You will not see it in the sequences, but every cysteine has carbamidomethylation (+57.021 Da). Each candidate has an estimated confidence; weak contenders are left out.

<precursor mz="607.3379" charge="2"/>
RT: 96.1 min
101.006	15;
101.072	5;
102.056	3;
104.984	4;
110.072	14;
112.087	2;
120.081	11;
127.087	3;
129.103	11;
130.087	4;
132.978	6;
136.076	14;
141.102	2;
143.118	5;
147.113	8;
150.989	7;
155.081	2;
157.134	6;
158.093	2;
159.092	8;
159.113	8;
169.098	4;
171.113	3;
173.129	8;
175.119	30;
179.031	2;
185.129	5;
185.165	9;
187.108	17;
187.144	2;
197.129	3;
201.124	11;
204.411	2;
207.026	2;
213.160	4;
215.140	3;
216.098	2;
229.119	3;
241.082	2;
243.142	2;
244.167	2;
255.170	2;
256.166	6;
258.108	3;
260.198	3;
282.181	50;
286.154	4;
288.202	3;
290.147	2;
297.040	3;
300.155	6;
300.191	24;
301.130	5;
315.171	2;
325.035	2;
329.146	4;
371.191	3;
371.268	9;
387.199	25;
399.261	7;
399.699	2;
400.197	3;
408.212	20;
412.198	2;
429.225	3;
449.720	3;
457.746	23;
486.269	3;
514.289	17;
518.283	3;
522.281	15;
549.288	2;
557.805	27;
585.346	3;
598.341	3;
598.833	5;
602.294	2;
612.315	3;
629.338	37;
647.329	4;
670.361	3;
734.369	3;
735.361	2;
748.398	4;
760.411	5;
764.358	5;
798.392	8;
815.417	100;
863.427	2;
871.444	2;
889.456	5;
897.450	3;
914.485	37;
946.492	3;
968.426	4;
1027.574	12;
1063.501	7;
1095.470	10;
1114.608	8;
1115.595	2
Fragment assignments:
m/z 815.42: y6
m/z 282.18: b3-H2O
m/z 629.34: y5
m/z 914.49: y7
m/z 175.12: y1
m/z 557.81: y9 2+
m/z 387.20: y3
m/z 300.19: b3
m/z 457.75: y7 2+
m/z 408.21: y6 2+
m/z 514.29: y8 2+
m/z 187.11: b2
m/z 1027.57: y8
m/z 201.12: int. SL
m/z 371.27: a4
m/z 185.17: int. LV-CO
m/z 1114.61: y9
m/z 798.39: y6-NH3
m/z 159.09: imm. W
m/z 173.13: int. SL-CO
m/z 159.11: a2
m/z 399.26: b4
m/z 301.13: int. WN
m/z 213.16: int. LV
m/z 286.15: int. VW
m/z 169.10: b2-H2O
m/z 585.35: b5
m/z 612.32: y5-NH3
m/z 429.23: int. WNK
m/z 400.20: int. VWN
m/z 486.27: int. SLVW
m/z 158.09: y1-NH3
m/z 399.70: y6-NH3 2+
m/z 315.17: y5 2+
m/z 290.15: y2
m/z 112.09: imm. R-NH3
m/z 549.29: y9-NH3 2+
Match: VSLVWNKPDR
Probability: 0.99
Modifications: none; Elemental formula: C55H88N16O15; Calculated monoisotopic mass: 1212.6615 Da; Bonds covered: 8 of 9; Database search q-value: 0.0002; Protein match: Titin (TTN, Q8WZ42); Position in protein: 18353-18362; Peptide ends: one end was not made by the enzyme

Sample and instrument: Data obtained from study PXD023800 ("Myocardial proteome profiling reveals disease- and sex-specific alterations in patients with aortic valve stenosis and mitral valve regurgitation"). Species sampled: Homo sapiens. The sample: run type: pooled QC; method: Q Exactive HF-X, label-free data-dependent acquisition, unfractionated. Proteins were digested with trypsin. Precursor fragmentation: HCD.